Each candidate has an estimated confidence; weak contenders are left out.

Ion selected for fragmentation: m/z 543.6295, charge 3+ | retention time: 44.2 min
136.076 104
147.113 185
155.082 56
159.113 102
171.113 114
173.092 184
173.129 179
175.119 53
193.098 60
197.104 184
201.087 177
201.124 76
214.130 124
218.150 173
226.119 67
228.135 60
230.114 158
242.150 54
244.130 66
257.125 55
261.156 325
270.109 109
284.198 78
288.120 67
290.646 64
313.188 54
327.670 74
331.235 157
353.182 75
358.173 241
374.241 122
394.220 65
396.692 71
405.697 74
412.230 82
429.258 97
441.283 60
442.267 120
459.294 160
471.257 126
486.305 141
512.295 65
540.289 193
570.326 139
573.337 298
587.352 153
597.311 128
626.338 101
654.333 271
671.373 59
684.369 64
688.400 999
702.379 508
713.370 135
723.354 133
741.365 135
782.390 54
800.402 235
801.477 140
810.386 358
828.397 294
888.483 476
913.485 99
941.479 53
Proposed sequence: GRPTQGGSSITQQLAK - firm
Mods: none
Formula: C67H117N23O24
Monoisotopic mass: 1627.8642 Da
Matched intensity: 62%
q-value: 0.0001
Protein's organism: Fusobacterium nucleatum
Precursor neutral mass: 1627.867 Da
Residues the ladder does not order: G1-R2, P3-T4
Fragment assignments:
  147.113 y1
  197.104 b2-NH3
  201.124 y2-NH3
  214.130 b2
  218.150 y2
  230.114 TQ internal
  242.150 QL internal
  257.125 QQ internal
  290.646 b6-NH3++
  313.188 QLA internal
  327.670 b7++
  331.235 y3
  358.173 TQQ internal
  394.220 b4-H2O
  405.697 b9-H2O++
  412.230 b4
  441.283 y4-H2O
  442.267 y4-NH3
  459.294 y4
  471.257 ITQQ internal
  512.295 a5
  540.289 b5
  570.326 y5-NH3
  587.352 y5
  597.311 b6
  626.338 a7
  654.333 b7
  671.373 y6-NH3
  688.400 y6
  713.370 a8
  723.354 b8-H2O
  741.365 b8
  800.402 a9
  801.477 y7
  810.386 b9-H2O
  828.397 b9
  913.485 a10
  941.479 b10

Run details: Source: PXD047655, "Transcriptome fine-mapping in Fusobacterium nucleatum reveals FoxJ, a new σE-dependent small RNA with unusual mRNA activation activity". The analysed material came from Fusobacterium nucleatum subsp. nucleatum ATCC 23726. Conditions of this sample: strain: ATCC 23726; material: cells; genome: NZ_CP028109.1. The sample was digested using trypsin. For these measurements the instrument was Orbitrap Fusion and fragmentation was done by HCD.